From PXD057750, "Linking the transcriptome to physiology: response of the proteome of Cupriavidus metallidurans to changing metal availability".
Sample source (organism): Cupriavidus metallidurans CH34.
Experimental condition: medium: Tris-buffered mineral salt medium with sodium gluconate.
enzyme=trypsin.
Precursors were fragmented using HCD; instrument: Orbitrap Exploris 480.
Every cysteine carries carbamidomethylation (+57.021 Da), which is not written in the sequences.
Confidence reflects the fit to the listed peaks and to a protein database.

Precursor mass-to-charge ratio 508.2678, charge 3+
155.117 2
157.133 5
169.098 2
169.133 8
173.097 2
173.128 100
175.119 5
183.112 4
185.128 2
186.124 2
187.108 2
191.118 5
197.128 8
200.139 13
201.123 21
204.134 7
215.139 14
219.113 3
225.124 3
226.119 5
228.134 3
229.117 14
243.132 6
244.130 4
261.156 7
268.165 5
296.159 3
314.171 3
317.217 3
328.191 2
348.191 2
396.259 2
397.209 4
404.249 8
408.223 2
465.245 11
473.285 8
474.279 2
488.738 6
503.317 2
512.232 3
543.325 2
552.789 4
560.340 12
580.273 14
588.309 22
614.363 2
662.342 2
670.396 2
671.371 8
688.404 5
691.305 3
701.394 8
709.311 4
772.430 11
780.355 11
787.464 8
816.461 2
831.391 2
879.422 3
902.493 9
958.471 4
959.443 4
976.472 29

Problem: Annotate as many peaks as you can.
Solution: y2 +NK 261.156; y3 +F 408.223; y4 +G 465.245; y5 +N[Deamidated] 580.273; y6 +E 709.311; y7 +A 780.355; y8 +V 879.422; y9 +P 976.472; y9^2+ 488.738; y10^2+ +K 552.789; y11^2+ +A 588.309; b2 +SL 201.123; b3 +F 348.191; y2-17 244.130; y6-18 691.305; y9-18 958.471; y9-17 959.443; b2-18 183.112; a2 173.128; int PV-28 169.133; int FA-28 191.118; int PV 197.128; int AK 200.139; int FA 219.113; int PVA 268.165; int AKPV 396.259; int PVAE 397.209; int PVAEN[Deamidated] 512.232

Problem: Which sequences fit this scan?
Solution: SLFAKPVAEN[Deamidated]GFNK
Conf.: 99%